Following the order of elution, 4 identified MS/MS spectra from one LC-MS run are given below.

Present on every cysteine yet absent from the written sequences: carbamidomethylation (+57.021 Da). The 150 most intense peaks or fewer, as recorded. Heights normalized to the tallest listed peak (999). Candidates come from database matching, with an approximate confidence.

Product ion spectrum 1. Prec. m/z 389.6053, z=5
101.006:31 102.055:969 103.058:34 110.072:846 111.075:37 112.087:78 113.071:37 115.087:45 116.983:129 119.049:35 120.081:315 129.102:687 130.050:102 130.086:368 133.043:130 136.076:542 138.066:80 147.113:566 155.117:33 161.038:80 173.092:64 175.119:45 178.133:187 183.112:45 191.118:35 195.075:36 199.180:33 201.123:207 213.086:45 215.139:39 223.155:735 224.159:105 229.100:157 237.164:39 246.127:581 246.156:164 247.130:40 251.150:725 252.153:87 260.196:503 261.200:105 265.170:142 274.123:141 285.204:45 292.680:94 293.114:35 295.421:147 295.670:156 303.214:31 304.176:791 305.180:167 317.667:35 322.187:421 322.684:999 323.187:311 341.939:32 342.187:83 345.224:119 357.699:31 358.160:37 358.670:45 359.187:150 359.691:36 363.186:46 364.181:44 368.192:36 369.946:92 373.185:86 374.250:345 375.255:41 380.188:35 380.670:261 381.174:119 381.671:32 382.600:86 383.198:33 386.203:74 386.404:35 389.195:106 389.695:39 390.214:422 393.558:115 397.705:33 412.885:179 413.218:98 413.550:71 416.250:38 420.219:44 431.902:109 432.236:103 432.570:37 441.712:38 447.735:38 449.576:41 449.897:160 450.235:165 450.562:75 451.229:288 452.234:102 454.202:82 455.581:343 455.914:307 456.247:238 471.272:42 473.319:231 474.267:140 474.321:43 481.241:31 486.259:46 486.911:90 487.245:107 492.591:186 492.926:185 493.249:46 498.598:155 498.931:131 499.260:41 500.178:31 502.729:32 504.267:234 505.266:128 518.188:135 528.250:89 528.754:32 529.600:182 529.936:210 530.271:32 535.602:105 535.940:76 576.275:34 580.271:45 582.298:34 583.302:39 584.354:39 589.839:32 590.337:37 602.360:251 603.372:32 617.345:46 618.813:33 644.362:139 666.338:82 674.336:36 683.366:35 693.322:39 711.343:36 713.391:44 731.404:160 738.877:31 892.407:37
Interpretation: HIAEEADRKYEEVARK
Probability correct: 0.99
PTMs: none; Mass error: +2.1 ppm; Bonds covered: 13 of 15; Neutral mass: 1942.990 Da
Peak labels:
E immonium	102.06
H immonium	110.07
b3-H2O+	304.18
a2+	223.16
b2+	251.15
y1-H2O+	129.10
y1+	147.11
Y immonium	136.08
b3+	322.19
y1-NH3+	130.09
y3+	374.25
y11+++	455.58
y11+++ iso1	455.91
b4+	451.23
y5+	602.36
y11+++ iso2	456.25
y4+	473.32
b3-H2O+ iso1	305.18
y6+	731.40
y12+++	498.60
y12+++ iso1	498.93
y9+++	393.56
y10+++	431.90
a2+ iso1	224.16
y10+++ iso1	432.24
b4+ iso1	452.23
y5-H2O++	292.68
b2+ iso1	252.15
R-NH3 immonium	112.09
prec-NH3^5	386.20
y2-H2O+	285.20
b5+	580.27
y6-H2O+	713.39
y4+ iso1	474.32
y12+++ iso2	499.26
y3+ iso1	375.26
y5-H2O+	584.35
y4++	237.16
y7++	447.74
y10+++ iso2	432.57
H immonium iso1	111.08
int EEV	358.16
y9++ iso1	590.34
prec-NH3^5 iso1	386.40
int YE	293.11
E immonium iso1	103.06
y9++	589.84
y2+	303.21
y12-NH3++	738.88

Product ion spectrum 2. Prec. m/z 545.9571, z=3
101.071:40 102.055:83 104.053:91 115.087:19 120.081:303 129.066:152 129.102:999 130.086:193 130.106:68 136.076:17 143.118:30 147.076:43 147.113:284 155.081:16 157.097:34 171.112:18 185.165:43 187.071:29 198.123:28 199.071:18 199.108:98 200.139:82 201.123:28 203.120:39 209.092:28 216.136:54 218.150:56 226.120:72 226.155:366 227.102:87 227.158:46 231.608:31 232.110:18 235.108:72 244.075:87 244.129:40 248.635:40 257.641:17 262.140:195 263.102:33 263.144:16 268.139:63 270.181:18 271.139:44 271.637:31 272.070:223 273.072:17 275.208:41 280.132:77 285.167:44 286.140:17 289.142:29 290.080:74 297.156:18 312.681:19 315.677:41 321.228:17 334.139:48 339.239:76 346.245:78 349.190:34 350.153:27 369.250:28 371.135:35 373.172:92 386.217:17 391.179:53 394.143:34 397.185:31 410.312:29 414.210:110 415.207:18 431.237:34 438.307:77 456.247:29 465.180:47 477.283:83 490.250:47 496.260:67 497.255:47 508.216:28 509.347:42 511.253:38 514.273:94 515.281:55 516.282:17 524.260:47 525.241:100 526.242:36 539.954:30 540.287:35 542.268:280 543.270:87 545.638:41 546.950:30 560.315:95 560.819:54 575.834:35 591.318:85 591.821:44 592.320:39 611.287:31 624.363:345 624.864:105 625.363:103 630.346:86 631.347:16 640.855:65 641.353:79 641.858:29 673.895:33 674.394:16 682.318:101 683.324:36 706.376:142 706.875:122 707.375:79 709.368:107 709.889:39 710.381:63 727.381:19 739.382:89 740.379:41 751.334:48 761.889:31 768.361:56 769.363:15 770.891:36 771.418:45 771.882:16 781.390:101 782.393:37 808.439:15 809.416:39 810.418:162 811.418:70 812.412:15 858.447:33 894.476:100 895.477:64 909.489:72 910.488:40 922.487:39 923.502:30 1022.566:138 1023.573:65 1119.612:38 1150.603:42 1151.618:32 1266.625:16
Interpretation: ECVPKLVADFMAKK
Probability correct: 0.99
PTMs: only the fixed ones; Mass error: -1.8 ppm; Bonds covered: 11 of 13; Neutral mass: 1634.849 Da
Peak labels:
y1-H2O+	129.10
y5+	624.36
F immonium	120.08
y1+	147.11
b2-H2O+	272.07
y1-NH3+	130.09
y7+	810.42
y9+	1022.57
b6-H2O+	709.37
y5+ iso1	625.36
M immonium	104.05
y6+	739.38
a1+	102.06
y4+	477.28
y3+	346.25
int VPKL	438.31
int PKL	339.24
b2+	290.08
y8+	909.49
y7+ iso1	811.42
y1-H2O+ iso1	130.11
y9+ iso1	1023.57
int ADF	334.14
int ADFM	465.18
int PKLVA	509.35
y2+	275.21
y6+ iso1	740.38
y8+ iso1	910.49
b7-NH3+	809.42
prec-NH3+++	540.29
y10++	575.83
b3-H2O+	371.14
int DFM	394.14
y12++	673.90
prec-H2O+++	539.95
int FMA	350.15
b6+	727.38
y5++	312.68
b2-H2O+ iso1	273.07
int VAD	286.14
y12++ iso1	674.39
b7-H2O+	808.44
Probably co-isolated: QREQPEMVFRQFLVEDK (4+, m/z 545.53): y2+ 262.14, b2+ 285.17, b3+ 414.21, y4+ 490.25, b4+ 542.27, b6+ 768.36

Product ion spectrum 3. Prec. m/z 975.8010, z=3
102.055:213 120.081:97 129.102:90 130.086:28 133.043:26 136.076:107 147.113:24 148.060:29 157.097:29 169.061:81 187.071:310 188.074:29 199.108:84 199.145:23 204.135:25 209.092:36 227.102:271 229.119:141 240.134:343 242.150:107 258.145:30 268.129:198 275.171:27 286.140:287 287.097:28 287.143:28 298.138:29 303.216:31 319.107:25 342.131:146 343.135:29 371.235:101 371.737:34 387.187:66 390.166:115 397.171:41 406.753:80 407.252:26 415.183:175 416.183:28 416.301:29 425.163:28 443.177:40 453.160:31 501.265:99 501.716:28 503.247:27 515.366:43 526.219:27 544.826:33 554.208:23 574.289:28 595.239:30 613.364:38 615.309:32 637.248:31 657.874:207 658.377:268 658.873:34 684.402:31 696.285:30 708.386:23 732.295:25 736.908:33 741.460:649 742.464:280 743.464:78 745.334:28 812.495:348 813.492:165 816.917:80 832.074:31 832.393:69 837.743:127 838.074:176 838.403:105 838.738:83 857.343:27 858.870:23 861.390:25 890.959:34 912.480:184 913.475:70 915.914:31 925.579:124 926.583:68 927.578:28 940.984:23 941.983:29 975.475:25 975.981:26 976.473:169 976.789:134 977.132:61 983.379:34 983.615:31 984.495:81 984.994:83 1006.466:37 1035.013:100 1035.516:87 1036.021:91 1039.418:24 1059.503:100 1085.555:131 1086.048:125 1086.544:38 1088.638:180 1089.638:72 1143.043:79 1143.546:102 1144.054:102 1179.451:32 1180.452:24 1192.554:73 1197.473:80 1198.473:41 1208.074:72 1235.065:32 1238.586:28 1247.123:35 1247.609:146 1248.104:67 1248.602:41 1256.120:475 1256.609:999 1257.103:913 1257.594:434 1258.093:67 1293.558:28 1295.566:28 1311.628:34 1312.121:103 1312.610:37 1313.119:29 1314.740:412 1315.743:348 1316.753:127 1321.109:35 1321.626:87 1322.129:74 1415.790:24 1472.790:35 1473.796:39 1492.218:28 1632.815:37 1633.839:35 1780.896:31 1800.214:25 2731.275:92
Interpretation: EGVEPEDTTSTFCGTPEYLAPEVLRK
Probability correct: 0.99
PTMs: only the fixed ones; Mass error: +2.1 ppm; Bonds covered: 20 of 25; Neutral mass: 2924.381 Da
Peak labels:
y6+	741.46
y22++	1256.12
y11+	1314.74
y11+ iso1	1315.74
y7+	812.50
b2+	187.07
b3+	286.14
y6+ iso1	742.46
int EP	227.10
y11++ iso1	658.38
a1+	102.06
y11++	657.87
b3-H2O+	268.13
y9+	1088.64
b4+	415.18
y7+ iso1	813.49
y22-NH3++	1247.61
int PED	342.13
int VE	229.12
y19++	1085.56
y11+ iso2	1316.75
y19++ iso1	1086.05
y8+	925.58
int PEY	390.17
Y immonium	136.08
y23-NH3++	1312.12
y20++ iso2	1144.05
y20++ iso1	1143.55
y6++	371.24
y18++	1035.01
F immonium	120.08
y18++ iso2	1036.02
y1-H2O+	129.10
y18++ iso1	1035.52
int TP	199.11
y17++ iso1	984.99
b2-H2O+	169.06
y17++	984.50
y7++	406.75
y14++	816.92
y20++	1143.04
y6+ iso2	743.46
y9+ iso1	1089.64
y8+ iso1	926.58
y22-NH3++ iso1	1248.10
a4+	387.19
y4+	515.37
y22-NH3++ iso2	1248.60
b4-H2O+	397.17
int PEDT	443.18
y13+ iso1	1473.80
y19++ iso2	1086.54
y14+	1632.82
int EP-H2O	209.09
y13+	1472.79
y22-H2O++	1247.12
y23-H2O++	1311.63
y6++ iso1	371.74
y11++ iso2	658.87
y13++	736.91
y9++	544.83
y2+	303.22
a3+	258.15
int APE	298.14
y3+	416.30
int PED iso1	343.14
b2+ iso1	188.07
int GV	157.10
y1-NH3+	130.09
b4+ iso1	416.18
b3+ iso1	287.14
b12+	1293.56
int PEYLA	574.29
int PEYL	503.25
b8+	857.34
y7++ iso1	407.25
C(cam) immonium	133.04
int CGT	319.11
y12+	1415.79
y1+	147.11
y12++	708.39
y16++	940.98

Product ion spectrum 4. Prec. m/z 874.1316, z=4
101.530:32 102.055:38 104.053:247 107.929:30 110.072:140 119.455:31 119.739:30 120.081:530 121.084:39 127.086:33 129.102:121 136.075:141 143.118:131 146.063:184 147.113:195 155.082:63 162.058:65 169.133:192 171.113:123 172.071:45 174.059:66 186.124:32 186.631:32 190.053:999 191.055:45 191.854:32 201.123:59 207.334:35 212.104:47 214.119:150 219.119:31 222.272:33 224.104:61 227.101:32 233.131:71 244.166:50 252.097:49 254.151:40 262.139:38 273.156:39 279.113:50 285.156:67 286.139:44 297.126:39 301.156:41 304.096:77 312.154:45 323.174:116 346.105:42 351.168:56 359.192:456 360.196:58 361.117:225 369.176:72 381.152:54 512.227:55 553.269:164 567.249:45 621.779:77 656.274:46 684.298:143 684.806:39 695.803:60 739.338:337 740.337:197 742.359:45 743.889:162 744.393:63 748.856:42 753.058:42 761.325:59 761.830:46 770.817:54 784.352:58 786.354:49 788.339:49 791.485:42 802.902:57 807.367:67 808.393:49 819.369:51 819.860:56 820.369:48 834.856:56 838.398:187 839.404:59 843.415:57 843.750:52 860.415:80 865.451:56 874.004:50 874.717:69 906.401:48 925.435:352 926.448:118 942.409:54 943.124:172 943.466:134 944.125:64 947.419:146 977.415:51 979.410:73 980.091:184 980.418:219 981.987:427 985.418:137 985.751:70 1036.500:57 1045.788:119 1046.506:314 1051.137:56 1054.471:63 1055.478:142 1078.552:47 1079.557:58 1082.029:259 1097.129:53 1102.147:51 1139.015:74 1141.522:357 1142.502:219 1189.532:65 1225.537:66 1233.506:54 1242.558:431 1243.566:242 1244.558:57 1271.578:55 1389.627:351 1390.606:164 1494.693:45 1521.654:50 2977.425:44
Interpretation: (+42.01)-M(+15.99)NGPVDGLCDHSLSEGVFMFTSESVGEGHPDK
Probability correct: 0.90
PTMs: acetylation on the N-terminus and oxidation on M1; Mass error: +1.9 ppm; Bonds covered: 14 of 31; Neutral mass: 3492.497 Da
Peak labels:
b1+	190.05
F immonium	120.08
y3+	359.19
y12+	1242.56
y11+	1141.52
y9+	925.44
y13+	1389.63
y7+	739.34
M immonium	104.05
y12+ iso1	1243.57
b3+	361.12
y7+ iso1	740.34
y1+	147.11
y8+	838.40
b13-CH4SO+	1390.61
y5+	553.27
H immonium	110.07
int GL-CO	143.12
int GL	171.11
y1-H2O+	129.10
b2+	304.10
y12++	621.78
int GPVD	369.18
y12-NH3+	1225.54
a1+	162.06
y10+	1054.47
int GP	155.08
y8+ iso1	839.40
int SL	201.12
y3+ iso1	360.20
y12+ iso2	1244.56
int GEGH	381.15
y31+++	1102.15
int NG	172.07
b1+ iso1	191.06
int PVD	312.15
int DGL	286.14
int GPV	254.15
F immonium iso1	121.08
y2+	262.14
E immonium	102.06
int GP-CO	127.09

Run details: Taxonomy: Homo sapiens. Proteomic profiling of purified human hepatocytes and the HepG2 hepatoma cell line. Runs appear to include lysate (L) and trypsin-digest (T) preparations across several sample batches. Proteolytic enzyme: trypsin. Peptide fragmentation: HCD.